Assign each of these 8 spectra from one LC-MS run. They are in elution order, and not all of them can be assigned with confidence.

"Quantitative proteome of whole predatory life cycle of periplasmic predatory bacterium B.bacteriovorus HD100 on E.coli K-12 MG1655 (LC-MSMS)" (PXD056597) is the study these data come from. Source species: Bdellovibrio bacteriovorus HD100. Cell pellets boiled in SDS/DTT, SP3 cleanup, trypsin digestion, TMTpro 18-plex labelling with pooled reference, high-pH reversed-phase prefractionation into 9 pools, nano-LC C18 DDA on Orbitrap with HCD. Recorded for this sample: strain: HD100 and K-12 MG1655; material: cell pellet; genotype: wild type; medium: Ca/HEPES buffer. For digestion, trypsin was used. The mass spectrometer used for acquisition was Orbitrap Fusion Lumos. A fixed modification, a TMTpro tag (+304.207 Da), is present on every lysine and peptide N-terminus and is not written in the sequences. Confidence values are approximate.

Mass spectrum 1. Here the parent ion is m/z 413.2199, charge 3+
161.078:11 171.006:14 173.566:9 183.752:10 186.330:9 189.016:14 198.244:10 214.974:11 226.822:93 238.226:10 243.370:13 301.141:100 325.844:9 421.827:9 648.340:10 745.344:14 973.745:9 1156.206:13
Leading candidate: unidentified

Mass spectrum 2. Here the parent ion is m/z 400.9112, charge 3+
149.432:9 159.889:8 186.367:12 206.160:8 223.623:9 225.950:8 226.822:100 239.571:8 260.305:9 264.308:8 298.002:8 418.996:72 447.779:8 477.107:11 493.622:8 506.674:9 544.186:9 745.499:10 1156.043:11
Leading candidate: no reliable match

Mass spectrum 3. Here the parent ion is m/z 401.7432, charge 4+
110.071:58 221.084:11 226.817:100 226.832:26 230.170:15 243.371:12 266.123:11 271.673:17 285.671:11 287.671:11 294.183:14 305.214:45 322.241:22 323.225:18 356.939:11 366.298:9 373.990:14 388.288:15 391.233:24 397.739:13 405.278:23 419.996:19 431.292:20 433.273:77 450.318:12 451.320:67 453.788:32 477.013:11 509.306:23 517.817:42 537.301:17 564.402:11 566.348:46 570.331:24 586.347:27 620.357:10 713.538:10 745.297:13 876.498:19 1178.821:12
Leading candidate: QHQADRLK
Confidence: 0.85
Other contenders: none found
Interpreted peaks: b1 (433.27), y1 (451.32), immonium H (110.07), tag ion (305.21), y6 2+ (517.82), y5 2+ (453.79), y7 2+ (586.35), y7 3+ (391.23), b2 (570.33), y6-NH3 2+ (509.31), a1 (405.28), b2 2+ (285.67), y2 (564.40), int(HQ) (266.12)

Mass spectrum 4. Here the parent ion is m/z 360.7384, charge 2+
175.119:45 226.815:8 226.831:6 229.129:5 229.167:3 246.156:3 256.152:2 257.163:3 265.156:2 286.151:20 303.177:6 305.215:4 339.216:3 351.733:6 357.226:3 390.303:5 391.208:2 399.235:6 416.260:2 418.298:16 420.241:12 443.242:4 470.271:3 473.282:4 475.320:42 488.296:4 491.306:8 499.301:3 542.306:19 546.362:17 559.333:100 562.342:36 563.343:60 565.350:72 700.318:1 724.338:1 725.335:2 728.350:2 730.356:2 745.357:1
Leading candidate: not identified

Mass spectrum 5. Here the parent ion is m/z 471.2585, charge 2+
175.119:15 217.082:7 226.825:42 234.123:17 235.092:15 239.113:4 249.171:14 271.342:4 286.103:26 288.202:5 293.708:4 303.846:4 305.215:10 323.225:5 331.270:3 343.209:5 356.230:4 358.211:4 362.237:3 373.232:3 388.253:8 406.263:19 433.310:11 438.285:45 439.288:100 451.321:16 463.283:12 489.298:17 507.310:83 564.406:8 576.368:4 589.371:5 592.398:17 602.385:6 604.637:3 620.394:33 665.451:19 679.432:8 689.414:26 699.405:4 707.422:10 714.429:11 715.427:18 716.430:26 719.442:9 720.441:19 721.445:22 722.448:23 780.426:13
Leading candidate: no peptide assigned

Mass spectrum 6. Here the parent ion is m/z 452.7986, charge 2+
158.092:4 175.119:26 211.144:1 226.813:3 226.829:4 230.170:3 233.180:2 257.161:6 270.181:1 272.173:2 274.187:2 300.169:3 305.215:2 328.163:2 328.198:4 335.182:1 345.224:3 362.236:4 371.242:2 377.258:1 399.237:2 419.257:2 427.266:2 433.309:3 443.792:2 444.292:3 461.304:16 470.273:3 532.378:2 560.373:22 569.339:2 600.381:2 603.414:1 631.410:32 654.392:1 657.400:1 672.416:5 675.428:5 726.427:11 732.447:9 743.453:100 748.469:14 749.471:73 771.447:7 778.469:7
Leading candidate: not identified

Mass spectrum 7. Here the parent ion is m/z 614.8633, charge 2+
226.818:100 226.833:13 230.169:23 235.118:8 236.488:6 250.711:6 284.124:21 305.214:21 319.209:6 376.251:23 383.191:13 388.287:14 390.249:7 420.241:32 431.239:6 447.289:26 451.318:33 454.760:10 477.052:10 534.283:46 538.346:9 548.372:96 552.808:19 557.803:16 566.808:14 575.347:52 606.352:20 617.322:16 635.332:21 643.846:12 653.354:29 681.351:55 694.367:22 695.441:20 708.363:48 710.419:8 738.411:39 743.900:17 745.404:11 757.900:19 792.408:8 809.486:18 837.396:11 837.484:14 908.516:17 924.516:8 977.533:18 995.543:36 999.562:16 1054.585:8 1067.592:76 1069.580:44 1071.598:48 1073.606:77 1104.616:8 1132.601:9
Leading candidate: not identified

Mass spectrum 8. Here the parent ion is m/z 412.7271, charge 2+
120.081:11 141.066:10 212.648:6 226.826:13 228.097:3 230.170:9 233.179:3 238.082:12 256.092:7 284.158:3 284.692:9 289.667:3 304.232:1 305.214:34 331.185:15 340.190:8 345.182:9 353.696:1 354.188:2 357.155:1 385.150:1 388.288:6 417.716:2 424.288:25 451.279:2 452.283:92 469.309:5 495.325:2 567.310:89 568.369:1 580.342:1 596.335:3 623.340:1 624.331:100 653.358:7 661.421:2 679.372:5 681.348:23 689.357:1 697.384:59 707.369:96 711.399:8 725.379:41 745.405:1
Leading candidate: unknown